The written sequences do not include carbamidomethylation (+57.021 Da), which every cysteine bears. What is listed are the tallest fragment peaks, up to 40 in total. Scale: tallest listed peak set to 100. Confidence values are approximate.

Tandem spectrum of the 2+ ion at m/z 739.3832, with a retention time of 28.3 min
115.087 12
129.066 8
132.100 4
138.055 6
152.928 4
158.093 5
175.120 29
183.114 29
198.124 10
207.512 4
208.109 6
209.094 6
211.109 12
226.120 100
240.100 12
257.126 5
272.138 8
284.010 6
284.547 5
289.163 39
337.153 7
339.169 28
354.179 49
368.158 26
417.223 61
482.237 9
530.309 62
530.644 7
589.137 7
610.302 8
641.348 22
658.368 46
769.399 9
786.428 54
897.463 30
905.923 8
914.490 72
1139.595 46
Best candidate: (pyro)-QVQPQQQQLQNR
Assignment confidence: 99%
Other possibilities: none
Molecular formula: C61H100N22O21
Theoretical neutral mass: 1476.7433 Da
Precursor mass error: +5.8 ppm
Cleavages seen: 9 of 11
Taxon: Homo sapiens
Observed mass: 1476.752 Da
Residues the ladder does not order: Q1-V2, P4-Q5
What each peak is: 226.120 internal-QP; 914.490 y7; 530.309 y4; 417.223 y3; 786.428 y6; 354.179 internal-QPQ; 1139.595 y9; 658.368 y5; 289.163 y2; 897.463 y7-NH3; 175.120 y1; 183.114 a2; 339.169 b3; 641.348 y5-NH3; 211.109 b2; 198.124 internal-QP-CO; 482.237 internal-QPQQ; 769.399 y6-NH3; 272.138 y2-NH3; 610.302 internal-PQQQQ; 158.093 y1-NH3; 257.126 internal-QQ

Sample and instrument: The sample is from Homo sapiens. Frag. method: HCD.